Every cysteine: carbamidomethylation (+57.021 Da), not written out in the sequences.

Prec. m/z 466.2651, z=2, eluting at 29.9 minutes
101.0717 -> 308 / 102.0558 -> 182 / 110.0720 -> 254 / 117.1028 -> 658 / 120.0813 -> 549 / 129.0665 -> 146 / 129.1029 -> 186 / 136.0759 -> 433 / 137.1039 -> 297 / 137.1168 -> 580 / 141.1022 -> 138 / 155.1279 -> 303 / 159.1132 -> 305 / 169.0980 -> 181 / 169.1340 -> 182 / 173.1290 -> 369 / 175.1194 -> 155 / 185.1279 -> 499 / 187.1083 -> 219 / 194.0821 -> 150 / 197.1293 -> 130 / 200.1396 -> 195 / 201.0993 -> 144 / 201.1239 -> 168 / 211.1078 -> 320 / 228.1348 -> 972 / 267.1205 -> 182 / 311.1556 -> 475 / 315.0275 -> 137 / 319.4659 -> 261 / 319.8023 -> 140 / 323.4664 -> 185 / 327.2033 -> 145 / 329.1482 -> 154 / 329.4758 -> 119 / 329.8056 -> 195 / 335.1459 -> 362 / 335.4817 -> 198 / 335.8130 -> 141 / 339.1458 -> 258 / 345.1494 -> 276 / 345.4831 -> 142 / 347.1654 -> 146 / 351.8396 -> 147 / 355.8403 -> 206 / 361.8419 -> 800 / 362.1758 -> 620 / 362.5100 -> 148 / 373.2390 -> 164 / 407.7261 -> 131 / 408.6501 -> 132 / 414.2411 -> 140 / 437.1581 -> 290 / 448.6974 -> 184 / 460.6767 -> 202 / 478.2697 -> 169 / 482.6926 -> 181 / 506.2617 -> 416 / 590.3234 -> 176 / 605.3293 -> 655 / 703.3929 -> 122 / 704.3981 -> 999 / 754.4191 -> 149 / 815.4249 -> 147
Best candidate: VQVVGTYR[Label:13C(6)15N(4)]
ID confidence: very strong
Mods: a heavy SILAC label on R8
Molecular formula: C35[13C]6H68N8[15N]4O12
Calculated monoisotopic mass: 930.5162 Da
Error: -0.6 ppm
Intensity explained: 29%
Cleavages seen: 4 of 7
Explained peaks: 101.0717 is Q immonium; 136.0759 is Y immonium; 185.1279 is y1; 200.1396 is a2; 211.1078 is b2-NH3; 228.1348 is b2; 327.2033 is b3; 407.7261 is y7-H2O(2+); 506.2617 is y4; 605.3293 is y5; 704.3981 is y6; 815.4249 is y7-NH3

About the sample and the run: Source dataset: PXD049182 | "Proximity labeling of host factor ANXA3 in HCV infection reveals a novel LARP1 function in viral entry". Conditions of this sample: organism: Homo sapiens; hepatitis C virus; strain: Huh7.5; material: cell lysate streptavidin pull-down; extract: biotinylated proteins, streptavidin enrichment, in-gel trypsin digest. The protein sample was treated with trypsin for digestion. These are HCD spectra acquired on Q Exactive.